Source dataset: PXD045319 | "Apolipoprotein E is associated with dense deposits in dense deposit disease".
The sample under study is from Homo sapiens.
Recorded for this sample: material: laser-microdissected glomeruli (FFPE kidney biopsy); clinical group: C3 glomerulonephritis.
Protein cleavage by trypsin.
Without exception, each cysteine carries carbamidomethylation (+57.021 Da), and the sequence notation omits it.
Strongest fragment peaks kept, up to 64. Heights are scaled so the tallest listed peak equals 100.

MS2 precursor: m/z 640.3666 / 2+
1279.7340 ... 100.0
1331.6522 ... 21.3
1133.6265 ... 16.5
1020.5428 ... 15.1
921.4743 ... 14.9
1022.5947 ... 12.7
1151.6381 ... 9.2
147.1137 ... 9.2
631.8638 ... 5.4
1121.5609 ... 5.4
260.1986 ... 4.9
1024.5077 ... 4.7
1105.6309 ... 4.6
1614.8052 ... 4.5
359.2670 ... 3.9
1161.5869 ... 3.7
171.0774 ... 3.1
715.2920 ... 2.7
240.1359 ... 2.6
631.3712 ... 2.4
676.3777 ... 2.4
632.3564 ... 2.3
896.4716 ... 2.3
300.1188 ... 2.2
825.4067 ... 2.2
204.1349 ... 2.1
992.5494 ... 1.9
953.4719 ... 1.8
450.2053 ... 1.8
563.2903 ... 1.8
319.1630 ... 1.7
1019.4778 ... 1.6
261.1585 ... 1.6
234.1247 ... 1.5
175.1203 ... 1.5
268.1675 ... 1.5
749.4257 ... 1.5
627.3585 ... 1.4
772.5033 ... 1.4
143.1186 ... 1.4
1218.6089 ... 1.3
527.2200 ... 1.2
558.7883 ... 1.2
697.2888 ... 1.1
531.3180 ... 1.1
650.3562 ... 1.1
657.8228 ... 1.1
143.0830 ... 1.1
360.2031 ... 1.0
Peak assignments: 147.1137 y1, 260.1986 y2, 359.2670 y3, 531.3180 y5, 772.5033 y7, 1022.5947 y9, 1151.6381 y10, 650.3562 b5, 749.4257 b6, 921.4743 b8, 1020.5428 b9, 1133.6265 b10, 240.1359 b2-H2O, 992.5494 a9, 1105.6309 a10, 631.3712 parent-H2O^2, 631.8638 parent-NH3^2, 1279.7340 parent
Top candidate: KESYK[Methyl]VGDVLK (0.90)
Chemical formula: C58H98N14O18; Precursor mass error: +0.2 ppm; Backbone bonds with an ion: 8 of 10; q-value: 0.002; Protein: Complement factor H-related protein 5 (CFHR5, Q9BXR6); Protein's organism: Homo sapiens; Observed mass: 1278.719 Da